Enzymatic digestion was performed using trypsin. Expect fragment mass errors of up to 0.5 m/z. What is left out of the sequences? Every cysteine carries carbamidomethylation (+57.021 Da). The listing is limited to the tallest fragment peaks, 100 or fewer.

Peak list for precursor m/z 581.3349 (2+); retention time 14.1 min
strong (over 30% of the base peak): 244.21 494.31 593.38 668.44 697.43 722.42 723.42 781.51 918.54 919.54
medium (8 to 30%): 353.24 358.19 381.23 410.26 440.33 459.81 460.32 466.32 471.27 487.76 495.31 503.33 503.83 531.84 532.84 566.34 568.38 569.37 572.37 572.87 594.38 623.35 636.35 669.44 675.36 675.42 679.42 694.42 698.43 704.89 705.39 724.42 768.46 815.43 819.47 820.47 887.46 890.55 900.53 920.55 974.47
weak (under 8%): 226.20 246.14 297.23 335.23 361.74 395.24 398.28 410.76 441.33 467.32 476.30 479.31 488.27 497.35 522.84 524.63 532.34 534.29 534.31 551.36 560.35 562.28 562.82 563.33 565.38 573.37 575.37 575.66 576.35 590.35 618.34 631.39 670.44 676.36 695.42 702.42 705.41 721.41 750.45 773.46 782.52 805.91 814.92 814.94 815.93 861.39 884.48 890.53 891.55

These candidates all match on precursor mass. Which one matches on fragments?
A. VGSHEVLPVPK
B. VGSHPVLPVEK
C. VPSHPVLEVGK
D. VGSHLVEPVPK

D, i.e. VGSHLVEPVPK. Tally of matched b and y ions: 12 for A, 7 for B, 2 for C and 17 for D.

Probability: 99%
Peak annotations: y4+ 440.33, y5+ +E 569.37, y6+ +V 668.44, y7+ +L 781.51, y8+ +H 918.54, y9++ +S 503.33, y10++ +G 531.84, b4+ 381.23, b5+ +L 494.31, b6+ +V 593.38, b7+ +E 722.42, b8+ +P 819.47, y5-H2O+ 551.36, b5-H2O+ 476.30, b6-H2O+ 575.37, a4+ 353.24, a5+ 466.32, a6+ 565.38, a7+ 694.42, a9+ 890.55, y2+ or b3+ 244.21, y8++ or b9++ 459.81, b9-H2O+ or y8-H2O+ 900.53, precursor-H2O++ 572.37, y4+ 13C 441.33, b6+ 13C 594.38, y6+ 13C 669.44, b7+ 13C 723.42, y7+ 13C 782.52, b8+ 13C 820.47, y8+ 13C 919.54